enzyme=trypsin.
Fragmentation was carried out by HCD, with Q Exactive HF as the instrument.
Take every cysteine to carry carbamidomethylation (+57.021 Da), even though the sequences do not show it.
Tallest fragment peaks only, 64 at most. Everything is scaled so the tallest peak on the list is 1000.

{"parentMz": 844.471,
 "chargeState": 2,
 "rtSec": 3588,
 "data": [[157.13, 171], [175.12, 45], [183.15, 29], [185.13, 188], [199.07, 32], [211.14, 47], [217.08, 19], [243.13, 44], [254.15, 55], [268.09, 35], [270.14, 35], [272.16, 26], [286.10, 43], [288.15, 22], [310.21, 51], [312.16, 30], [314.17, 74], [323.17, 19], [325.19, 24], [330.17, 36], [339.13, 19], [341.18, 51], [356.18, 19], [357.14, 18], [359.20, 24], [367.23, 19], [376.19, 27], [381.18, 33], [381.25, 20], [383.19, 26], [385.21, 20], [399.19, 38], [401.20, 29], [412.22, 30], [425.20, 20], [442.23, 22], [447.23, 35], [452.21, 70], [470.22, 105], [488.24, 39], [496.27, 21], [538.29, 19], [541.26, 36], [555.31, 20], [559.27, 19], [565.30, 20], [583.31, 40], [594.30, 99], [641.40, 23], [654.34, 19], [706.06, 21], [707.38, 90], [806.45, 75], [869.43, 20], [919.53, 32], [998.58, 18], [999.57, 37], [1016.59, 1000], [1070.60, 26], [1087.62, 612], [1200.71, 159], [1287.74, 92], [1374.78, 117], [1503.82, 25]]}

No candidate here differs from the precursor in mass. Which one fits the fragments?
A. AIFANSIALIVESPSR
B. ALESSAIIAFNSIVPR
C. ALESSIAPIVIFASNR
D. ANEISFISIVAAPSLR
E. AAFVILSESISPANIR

C, ALESSIAPIVIFASNR. Matched fragment ions of the b and y series: 4 for A, 11 for B, 17 for C, 1 for D and 1 for E.

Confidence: 99%
Marked peaks:
- 157.13: a2
- 175.12: y1
- 183.15: internal-PI-CO
- 185.13: b2
- 199.07: internal-ES-H2O
- 211.14: internal-PI
- 217.08: internal-ES
- 243.13: internal-LE
- 254.15: internal-SIA-H2O
- 270.14: internal-SSI-H2O
- 272.16: internal-SIA
- 288.15: internal-SSI
- 310.21: internal-PIV
- 312.16: internal-LES-H2O
- 314.17: b3
- 330.17: internal-LES
- 376.19: y3
- 381.25: internal-APIV
- 383.19: b4-H2O
- 401.20: b4
- 447.23: y4
- 470.22: b5-H2O
- 488.24: b5
- 583.31: b6-H2O
- 594.30: y5
- 641.40: internal-PIVIFA
- 654.34: b7-H2O
- 707.38: y6
- 806.45: y7
- 919.53: y8
- 998.58: y9-H2O
- 999.57: y9-NH3
- 1016.59: y9
- 1070.60: y10-NH3
- 1087.62: y10
- 1200.71: y11
- 1287.74: y12
- 1374.78: y13
- 1503.82: y14